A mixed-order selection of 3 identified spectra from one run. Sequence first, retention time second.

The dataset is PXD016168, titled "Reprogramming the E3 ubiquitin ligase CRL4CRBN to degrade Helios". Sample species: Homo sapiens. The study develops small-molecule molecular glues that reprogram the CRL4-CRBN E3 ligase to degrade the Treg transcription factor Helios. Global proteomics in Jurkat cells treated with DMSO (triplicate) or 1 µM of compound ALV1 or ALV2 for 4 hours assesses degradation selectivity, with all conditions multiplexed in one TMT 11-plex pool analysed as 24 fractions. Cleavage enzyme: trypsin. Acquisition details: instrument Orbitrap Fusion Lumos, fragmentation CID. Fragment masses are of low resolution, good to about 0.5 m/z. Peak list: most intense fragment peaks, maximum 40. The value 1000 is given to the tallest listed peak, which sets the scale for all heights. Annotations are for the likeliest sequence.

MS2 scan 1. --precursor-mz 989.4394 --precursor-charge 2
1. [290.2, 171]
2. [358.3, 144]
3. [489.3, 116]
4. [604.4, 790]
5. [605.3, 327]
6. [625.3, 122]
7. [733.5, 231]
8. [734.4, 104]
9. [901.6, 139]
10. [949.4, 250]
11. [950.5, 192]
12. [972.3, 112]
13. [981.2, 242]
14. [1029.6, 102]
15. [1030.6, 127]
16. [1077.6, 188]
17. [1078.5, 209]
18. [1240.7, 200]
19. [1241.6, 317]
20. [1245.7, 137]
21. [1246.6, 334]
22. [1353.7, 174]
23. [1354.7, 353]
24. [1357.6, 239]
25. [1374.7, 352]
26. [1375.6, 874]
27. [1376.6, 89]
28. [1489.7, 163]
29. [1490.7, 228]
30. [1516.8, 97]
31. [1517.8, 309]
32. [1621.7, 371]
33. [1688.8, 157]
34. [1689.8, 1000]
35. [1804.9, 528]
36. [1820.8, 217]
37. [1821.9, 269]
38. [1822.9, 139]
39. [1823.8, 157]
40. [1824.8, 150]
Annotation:
- 290.2: y2 +DR
- 625.3: y5 +YGD
- 901.6: y7 +YL
- 1029.6: y8 +Q
- 1245.7: y10 +SE
- 1374.7: y11 +E
- 1489.7: y12 +D
- 358.3: b1 +[TMT6plex]-Q
- 489.3: b2 +M
- 604.4: b3 +D
- 733.5: b4 +E
- 949.4: b6 +SE
- 1077.6: b7 +Q
- 1240.7: b8 +Y
- 1353.7: b9 +L
- 1516.8: b10 +Y
- 1688.8: b12 +GD
- 1357.6: y11-NH3
- 605.3: b3 isotope
- 734.4: b4 isotope
- 950.5: b6 isotope
Best candidate: [TMT6plex]-QMDESEQYLYGDDR - very high
Eluted at 59.6 min

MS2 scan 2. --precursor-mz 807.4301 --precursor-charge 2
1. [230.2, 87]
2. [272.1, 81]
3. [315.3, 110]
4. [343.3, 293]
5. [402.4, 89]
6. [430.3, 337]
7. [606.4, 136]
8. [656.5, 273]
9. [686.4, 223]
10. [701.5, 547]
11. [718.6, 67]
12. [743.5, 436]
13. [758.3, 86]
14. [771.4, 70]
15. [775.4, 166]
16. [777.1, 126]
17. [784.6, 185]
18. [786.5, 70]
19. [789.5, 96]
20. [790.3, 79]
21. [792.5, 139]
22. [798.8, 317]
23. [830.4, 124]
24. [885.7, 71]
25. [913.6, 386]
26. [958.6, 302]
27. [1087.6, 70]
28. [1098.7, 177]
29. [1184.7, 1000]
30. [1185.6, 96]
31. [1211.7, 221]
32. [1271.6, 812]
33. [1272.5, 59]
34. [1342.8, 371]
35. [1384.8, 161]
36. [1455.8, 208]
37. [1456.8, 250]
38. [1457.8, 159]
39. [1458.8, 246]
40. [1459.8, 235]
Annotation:
- 272.1: y2 +PR
- 701.5: y6
- 830.4: y7 +E
- 958.6: y8 +Q
- 1087.6: y9 +E
- 1184.7: y10 +P
- 1271.6: y11 +S
- 343.3: b1 +[TMT6plex]-L
- 430.3: b2 +S
- 656.5: b4 +PE
- 784.6: b5 +Q
- 913.6: b6 +E
- 1098.7: b8 +GQ
- 1211.7: b9 +L
- 1342.8: b10 +M
- 315.3: a1
- 402.4: a2
- 885.7: a6
- 798.8: precursor-H2O++
- 1185.6: y10 isotope
- 1272.5: y11 isotope
Best candidate: [TMT6plex]-LSPEQEGQLMPR - very high
Eluted at 82.4 min

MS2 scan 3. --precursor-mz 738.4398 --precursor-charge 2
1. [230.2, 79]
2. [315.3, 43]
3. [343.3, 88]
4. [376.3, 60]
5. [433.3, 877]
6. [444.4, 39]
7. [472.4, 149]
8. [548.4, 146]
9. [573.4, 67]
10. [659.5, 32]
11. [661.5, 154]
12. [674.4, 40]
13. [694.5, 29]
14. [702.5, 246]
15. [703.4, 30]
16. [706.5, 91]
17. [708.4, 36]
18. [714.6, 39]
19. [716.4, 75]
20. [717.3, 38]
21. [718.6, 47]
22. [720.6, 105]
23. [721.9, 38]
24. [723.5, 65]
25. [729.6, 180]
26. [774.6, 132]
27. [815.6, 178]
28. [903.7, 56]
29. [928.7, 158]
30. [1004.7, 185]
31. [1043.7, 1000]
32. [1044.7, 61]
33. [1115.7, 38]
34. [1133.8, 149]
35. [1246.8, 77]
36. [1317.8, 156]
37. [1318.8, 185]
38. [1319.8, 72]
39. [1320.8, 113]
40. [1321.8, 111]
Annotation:
- 376.3: y1 +K[TMT6plex]
- 433.3: y2 +G
- 548.4: y3 +D
- 661.5: y4 +L
- 774.6: y5 +L
- 903.7: y6 +E
- 1004.7: y7 +T
- 1133.8: y8 +E
- 343.3: b1 +[TMT6plex]-L
- 472.4: b2 +E
- 573.4: b3 +T
- 702.5: b4 +E
- 815.6: b5 +L
- 928.7: b6 +L
- 1043.7: b7 +D
- 1115.7: y8-H2O
- 315.3: a1
- 444.4: a2
- 674.4: a4
- 729.6: precursor-H2O++
- 703.4: b4 isotope
- 1044.7: b7 isotope
Best candidate: [TMT6plex]-LETELLDGK[TMT6plex] - very high
Eluted at 131.7 min